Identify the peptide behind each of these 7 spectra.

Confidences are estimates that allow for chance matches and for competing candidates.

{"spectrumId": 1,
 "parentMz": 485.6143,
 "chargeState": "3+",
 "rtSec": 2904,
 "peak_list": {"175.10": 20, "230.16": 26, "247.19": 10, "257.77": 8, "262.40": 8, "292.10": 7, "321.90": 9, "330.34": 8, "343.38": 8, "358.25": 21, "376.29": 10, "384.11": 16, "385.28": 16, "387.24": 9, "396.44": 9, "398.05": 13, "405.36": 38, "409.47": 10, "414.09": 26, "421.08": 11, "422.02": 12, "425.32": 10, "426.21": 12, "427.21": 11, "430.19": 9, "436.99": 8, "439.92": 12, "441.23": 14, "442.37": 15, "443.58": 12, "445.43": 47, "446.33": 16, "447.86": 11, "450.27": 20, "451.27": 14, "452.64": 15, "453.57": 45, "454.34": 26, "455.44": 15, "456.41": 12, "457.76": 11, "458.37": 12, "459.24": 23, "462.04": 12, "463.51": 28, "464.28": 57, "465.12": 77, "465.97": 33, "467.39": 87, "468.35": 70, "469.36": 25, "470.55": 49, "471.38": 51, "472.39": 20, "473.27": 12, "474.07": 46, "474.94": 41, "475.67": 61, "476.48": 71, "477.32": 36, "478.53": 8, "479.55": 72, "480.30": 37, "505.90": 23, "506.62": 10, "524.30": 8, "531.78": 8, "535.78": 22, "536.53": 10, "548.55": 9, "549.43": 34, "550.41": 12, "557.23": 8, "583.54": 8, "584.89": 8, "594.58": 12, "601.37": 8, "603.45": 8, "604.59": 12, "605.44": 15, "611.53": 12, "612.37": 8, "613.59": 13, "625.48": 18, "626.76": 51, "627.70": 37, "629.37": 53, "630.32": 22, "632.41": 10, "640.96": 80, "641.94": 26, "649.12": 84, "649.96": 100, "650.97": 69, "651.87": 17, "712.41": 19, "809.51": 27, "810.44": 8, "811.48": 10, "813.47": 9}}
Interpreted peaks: y1 +R = 175.10, y3 +PI = 385.28, y5^2 +TR = 321.90, y7^2 +PS = 414.09, y9^2 +PS = 505.90, y10^2 +S = 549.43, b1 +[+229.1629]-Q = 358.25, b2 +S = 445.43, b4 +PS = 629.37, b6 +PS = 813.47, b8^2 +TR = 535.78, b10^2 +PI = 640.96, a4 = 601.37, b7^2 or y8^2 = 457.76, b3-H2O or y4-NH3 = 524.30, b2+i = 446.33, b4+i = 630.32
Hits:
1. [+229.1629]-QSPSPSTRPIR (98%)

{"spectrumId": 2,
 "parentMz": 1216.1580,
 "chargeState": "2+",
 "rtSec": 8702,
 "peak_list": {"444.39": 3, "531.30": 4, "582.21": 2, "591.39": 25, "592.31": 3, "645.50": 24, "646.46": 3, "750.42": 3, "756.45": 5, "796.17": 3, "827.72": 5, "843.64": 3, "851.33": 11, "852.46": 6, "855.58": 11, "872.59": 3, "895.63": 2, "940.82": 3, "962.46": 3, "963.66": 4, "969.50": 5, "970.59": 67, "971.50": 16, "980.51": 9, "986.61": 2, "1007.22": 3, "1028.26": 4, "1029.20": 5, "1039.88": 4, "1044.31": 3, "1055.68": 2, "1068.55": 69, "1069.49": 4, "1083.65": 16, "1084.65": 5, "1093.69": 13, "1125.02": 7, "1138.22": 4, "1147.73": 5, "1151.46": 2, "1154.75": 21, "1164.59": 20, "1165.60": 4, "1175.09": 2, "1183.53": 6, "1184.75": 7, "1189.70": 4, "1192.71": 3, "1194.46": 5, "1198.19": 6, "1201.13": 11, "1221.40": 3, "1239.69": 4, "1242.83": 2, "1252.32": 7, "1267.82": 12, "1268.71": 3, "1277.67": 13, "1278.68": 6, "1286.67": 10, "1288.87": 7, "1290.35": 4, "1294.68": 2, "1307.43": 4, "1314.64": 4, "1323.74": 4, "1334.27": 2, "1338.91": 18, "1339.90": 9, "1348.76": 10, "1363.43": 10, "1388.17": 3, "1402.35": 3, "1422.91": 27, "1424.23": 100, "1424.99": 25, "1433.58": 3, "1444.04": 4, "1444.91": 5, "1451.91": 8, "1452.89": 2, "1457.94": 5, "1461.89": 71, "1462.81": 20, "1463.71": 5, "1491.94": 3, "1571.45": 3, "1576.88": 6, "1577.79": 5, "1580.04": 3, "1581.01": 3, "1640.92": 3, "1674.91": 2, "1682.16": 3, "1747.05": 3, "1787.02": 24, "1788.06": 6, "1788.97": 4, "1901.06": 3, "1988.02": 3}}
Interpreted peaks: y6 = 750.42, y7 +T = 851.33, y8 +E = 980.51, y9 +L = 1093.69, y10 +A = 1164.59, y11 +L = 1277.67, y12 +A = 1348.76, y13 +L = 1461.89, y14 +D = 1576.88, y16 +PL = 1787.02, y17 +N = 1901.06, y18 +S = 1988.02, b2 +[+229.1629]-TL = 444.39, b3 +S = 531.30, b4 +N = 645.50, b6 +PL = 855.58, b7 +D = 970.59, b8 +L = 1083.65, b9 +A = 1154.75, b10 +L = 1267.82, b11 +A = 1338.91, b12 +L = 1451.91, b13 +E = 1581.01, b14 +T = 1682.16, y8-H2O = 962.46, a8 = 1055.68, b4+i = 646.46, y7+i = 852.46, b7+i = 971.50, b8+i = 1084.65, y10+i = 1165.60, b10+i = 1268.71, y11+i = 1278.68, b11+i = 1339.90, b12+i = 1452.89, y13+i = 1462.81, y14+i = 1577.79, y16+i = 1788.06
Hits:
1. [+229.1629]-TLSNPLDLALALETTNSLC[+57.0215]R (99%)

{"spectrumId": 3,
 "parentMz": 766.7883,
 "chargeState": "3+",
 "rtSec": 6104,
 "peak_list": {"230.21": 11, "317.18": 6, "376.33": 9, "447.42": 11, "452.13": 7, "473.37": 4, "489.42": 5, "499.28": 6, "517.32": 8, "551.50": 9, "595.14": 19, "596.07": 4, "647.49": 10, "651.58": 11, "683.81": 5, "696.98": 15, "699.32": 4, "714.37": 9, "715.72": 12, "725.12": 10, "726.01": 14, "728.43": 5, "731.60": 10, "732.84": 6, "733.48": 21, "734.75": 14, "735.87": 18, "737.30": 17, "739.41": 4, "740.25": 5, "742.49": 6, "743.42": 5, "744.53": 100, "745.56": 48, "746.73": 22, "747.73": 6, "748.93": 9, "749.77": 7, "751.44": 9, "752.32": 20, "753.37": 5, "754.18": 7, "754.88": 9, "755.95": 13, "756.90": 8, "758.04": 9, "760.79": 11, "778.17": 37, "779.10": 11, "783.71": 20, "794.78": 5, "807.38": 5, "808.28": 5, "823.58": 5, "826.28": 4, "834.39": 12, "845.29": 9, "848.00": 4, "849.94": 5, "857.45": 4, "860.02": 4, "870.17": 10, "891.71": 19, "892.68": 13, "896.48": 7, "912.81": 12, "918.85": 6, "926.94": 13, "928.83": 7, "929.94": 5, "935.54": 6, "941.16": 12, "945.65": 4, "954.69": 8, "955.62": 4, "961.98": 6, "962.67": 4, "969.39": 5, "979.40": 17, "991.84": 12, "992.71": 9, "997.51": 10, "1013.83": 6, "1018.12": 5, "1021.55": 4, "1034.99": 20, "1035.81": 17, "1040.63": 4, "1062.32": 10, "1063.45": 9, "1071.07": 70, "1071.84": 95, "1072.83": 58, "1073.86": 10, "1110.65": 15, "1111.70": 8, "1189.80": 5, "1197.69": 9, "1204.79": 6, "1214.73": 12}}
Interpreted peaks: y1 +K[+229.1629] = 376.33, y2 +A = 447.42, y4 +SI = 647.49, y5 +P = 744.53, y6^2 +K[+229.1629] = 551.50, y7^2 +S = 595.14, y8^2 +L = 651.58, y10^2 +TY = 783.71, y11^2 +E = 848.00, y12^2 +S = 891.71, y13^2 +V = 941.16, y14^2 +T = 991.84, b1 +[+229.1629]-S = 317.18, b3 +TV = 517.32, b5 +SE = 733.48, b6 +T = 834.39, b7 +Y = 997.51, b8 +L = 1110.65, b9 +S = 1197.69, b10^2 +K[+229.1629] = 778.17, b12^2 +PS = 870.17, b13^2 +I = 926.94, y5+i = 745.56, b8+i = 1111.70
Hits:
1. [+229.1629]-STVSETYLSK[+229.1629]PSIAK[+229.1629] (99%)

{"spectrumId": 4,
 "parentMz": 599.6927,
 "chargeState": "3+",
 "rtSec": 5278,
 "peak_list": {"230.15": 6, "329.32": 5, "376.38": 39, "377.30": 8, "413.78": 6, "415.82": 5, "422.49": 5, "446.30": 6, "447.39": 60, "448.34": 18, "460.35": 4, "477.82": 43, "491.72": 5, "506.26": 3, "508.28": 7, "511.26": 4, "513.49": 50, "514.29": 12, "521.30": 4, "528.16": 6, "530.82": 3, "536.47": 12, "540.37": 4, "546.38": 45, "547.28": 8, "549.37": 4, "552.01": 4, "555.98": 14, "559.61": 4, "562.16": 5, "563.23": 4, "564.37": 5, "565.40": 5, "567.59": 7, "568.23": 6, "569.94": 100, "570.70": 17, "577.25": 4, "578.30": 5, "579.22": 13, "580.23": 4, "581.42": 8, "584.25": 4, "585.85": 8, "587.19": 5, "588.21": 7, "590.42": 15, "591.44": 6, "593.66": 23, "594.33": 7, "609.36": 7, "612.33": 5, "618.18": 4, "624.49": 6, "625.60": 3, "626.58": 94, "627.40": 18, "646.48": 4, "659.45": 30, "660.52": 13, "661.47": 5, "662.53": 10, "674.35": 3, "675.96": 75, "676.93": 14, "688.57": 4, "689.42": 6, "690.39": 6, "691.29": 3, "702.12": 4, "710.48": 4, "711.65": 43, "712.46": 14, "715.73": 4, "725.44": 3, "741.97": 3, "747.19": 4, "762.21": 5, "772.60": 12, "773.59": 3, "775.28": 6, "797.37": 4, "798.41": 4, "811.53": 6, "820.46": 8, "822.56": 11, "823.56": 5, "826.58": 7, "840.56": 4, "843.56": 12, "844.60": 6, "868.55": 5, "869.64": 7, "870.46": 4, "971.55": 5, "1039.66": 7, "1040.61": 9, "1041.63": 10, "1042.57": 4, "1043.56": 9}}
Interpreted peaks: y1 +K[+229.1629] = 376.38, y2 +A = 447.39, y3 +V = 546.38, y4 +L = 659.45, y5 +L = 772.60, y6 +A = 843.56, y9^2 +AHQ = 590.42, b2 +[+229.1629]-DT = 446.30, b5 +TAA = 689.42, b7^2 +HQ = 477.82, b8^2 +A = 513.49, b9^2 +L = 569.94, b10^2 +L = 626.58, b11^2 +V = 675.96, b12^2 +A = 711.65, precursor-H2O^3 = 593.66, y1+i = 377.30, y2+i = 448.34, y4+i = 660.52, y5+i = 773.59, y6+i = 844.60
Hits:
1. [+229.1629]-DTTAAHQALLVAK[+229.1629] (99%)

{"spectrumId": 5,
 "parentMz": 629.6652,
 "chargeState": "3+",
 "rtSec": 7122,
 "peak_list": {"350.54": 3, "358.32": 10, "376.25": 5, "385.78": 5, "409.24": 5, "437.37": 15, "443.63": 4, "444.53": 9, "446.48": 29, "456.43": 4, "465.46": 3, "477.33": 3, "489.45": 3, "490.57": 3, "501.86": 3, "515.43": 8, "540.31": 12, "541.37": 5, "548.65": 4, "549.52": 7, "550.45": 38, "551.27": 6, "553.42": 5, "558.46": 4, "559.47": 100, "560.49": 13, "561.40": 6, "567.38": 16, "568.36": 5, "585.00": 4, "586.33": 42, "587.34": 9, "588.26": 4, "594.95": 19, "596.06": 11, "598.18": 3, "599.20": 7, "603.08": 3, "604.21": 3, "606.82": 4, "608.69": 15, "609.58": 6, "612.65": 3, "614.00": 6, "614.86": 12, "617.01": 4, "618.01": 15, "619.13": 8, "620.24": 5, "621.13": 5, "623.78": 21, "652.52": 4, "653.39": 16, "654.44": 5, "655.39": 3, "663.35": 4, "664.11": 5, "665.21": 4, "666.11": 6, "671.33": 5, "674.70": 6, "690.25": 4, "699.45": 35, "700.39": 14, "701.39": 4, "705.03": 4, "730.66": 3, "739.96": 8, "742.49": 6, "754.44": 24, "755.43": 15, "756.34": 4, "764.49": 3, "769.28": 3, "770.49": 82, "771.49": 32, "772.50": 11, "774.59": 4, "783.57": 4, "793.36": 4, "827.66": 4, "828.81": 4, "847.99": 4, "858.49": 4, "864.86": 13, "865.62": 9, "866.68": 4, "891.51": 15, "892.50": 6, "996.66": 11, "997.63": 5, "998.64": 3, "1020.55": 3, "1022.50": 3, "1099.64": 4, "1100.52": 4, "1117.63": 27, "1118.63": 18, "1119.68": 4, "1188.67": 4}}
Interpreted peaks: y3 +SFR = 409.24, y4 +M = 540.31, y5 +L = 653.39, y6 +T = 754.44, y7 +H = 891.51, y7^2 = 446.48, y8 +E = 1020.55, y9 +P = 1117.63, y9^2 = 559.47, y10 +A = 1188.67, y10^2 = 594.95, b2 +[+229.1629]-GA = 358.32, b4 +PM = 586.33, b5 +L = 699.45, b6 +A = 770.49, b8 +PE = 996.66, b9^2 +H = 567.38, b10^2 +T = 618.01, b12^2 +LM = 739.96, y9-H2O^2 = 550.45, y7-H2O^2 or b3-H2O = 437.37, precursor-H2O^3 = 623.78, y4+i = 541.37, b4+i = 587.34, y5+i = 654.44, b5+i = 700.39, y6+i = 755.43, b6+i = 771.49, y7+i = 892.50, b8+i = 997.63, y9+i = 1118.63
Hits:
1. [+229.1629]-GAPMLAPEHTLMSFR (99%)

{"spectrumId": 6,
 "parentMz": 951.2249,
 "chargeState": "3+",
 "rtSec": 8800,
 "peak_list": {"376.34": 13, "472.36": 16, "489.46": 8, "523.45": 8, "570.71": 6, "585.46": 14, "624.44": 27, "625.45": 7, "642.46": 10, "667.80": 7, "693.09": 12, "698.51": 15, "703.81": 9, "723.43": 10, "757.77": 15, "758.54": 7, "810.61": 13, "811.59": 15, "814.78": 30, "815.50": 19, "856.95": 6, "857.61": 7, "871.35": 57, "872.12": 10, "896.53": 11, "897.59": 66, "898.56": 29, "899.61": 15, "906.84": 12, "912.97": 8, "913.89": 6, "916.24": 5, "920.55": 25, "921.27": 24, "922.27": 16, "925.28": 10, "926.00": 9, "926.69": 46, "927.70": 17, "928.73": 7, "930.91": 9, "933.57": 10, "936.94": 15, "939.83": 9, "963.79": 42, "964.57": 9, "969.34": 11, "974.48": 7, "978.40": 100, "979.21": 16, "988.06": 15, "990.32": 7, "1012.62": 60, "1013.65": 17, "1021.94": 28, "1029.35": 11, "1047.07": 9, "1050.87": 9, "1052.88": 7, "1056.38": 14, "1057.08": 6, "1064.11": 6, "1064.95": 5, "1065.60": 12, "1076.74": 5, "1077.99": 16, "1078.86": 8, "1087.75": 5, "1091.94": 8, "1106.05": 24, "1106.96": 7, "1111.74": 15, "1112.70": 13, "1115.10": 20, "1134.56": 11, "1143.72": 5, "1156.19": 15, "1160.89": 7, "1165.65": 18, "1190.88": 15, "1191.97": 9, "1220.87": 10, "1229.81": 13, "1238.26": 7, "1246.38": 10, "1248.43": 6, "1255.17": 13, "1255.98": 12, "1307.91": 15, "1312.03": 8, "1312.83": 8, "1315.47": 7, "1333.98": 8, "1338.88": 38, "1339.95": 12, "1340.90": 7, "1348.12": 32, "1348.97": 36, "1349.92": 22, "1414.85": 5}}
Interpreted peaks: y1 +K[+229.1629] = 376.34, y2 +F = 523.45, y3 +T = 624.44, y4 +V = 723.43, y5 +S = 810.61, y6 +S = 897.59, y7 +D = 1012.62, y8 +V = 1111.74, y10 +NL = 1338.88, y13^2 +K[+229.1629]TE = 963.79, y15^2 +ID = 1077.99, y17^2 +LL = 1190.88, y18^2 +E = 1255.17, b2 +[+229.1629]-LE = 472.36, b3 +L = 585.46, b4 +L = 698.51, b5 +I = 811.59, b6 +D = 926.69, b7^2 +K[+229.1629] = 642.46, b8^2 +T = 693.09, b9^2 +E = 757.77, b10^2 +N = 814.78, b11^2 +L = 871.35, b12^2 +V = 920.55, b13^2 +D = 978.40, b14^2 +S = 1021.94, b17-H2O^2 = 1156.19, b18-H2O^2 = 1229.81, y3+i = 625.45, y6+i = 898.56, b6+i = 927.70, y7+i = 1013.65, y8+i = 1112.70, y10+i = 1339.95
Hits:
1. [+229.1629]-LELLIDK[+229.1629]TENLVDSSVTFK[+229.1629] (99%)

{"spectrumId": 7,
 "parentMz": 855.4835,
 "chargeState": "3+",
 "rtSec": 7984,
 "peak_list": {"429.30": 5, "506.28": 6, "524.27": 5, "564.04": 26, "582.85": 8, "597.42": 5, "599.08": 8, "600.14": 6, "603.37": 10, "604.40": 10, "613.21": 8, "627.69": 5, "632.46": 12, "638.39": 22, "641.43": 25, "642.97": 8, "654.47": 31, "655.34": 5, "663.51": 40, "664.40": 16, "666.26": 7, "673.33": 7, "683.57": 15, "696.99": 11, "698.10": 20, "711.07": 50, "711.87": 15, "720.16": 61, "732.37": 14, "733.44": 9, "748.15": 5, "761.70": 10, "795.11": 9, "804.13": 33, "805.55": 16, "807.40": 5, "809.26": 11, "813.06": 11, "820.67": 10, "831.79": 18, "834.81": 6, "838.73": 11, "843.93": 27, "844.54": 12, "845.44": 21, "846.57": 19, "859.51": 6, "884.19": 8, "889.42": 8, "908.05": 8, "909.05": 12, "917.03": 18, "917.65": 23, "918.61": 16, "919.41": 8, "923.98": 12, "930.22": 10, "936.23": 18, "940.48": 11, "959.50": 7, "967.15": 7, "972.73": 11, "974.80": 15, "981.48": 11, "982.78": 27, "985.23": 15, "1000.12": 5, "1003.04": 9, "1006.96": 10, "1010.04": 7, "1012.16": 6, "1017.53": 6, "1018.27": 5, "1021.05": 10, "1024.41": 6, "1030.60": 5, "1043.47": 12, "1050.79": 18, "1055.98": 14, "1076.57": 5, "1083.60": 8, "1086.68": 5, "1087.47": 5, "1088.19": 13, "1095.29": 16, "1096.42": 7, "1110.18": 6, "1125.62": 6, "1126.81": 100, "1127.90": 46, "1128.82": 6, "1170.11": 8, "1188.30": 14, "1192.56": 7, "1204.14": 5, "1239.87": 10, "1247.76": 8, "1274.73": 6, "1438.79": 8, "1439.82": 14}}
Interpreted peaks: y3 +NLK[+229.1629] = 603.37, y4 +E = 732.37, y5 +L = 845.44, y8 +PAL = 1126.81, y8^2 = 564.04, y9 +L = 1239.87, b8 = 1087.47, b10^2 +HT = 663.51, b11 +L = 1438.79, b11^2 = 720.16, b13^2 +PA = 804.13, b15^2 +LL = 917.03, b16^2 +E = 981.48, b18^2 +NL = 1095.29, b10-H2O^2 = 654.47, b11-H2O^2 = 711.07, b13-H2O^2 = 795.11, y4+i = 733.44, y8+i = 1127.90
Hits:
1. [+229.1629]-HVFWGSGSHTLPALLENLK[+229.1629] (98%)

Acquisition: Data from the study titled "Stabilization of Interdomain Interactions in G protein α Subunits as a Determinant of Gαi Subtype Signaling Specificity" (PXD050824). Organism(s): Homo sapiens. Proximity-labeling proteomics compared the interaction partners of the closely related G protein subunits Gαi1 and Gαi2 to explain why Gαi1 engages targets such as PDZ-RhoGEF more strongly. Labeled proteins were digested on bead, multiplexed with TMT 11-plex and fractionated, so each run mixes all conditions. Proteins were subjected to digestion with trypsin. These are CID spectra acquired on Orbitrap Fusion. Expect fragment mass errors of up to 0.5 m/z.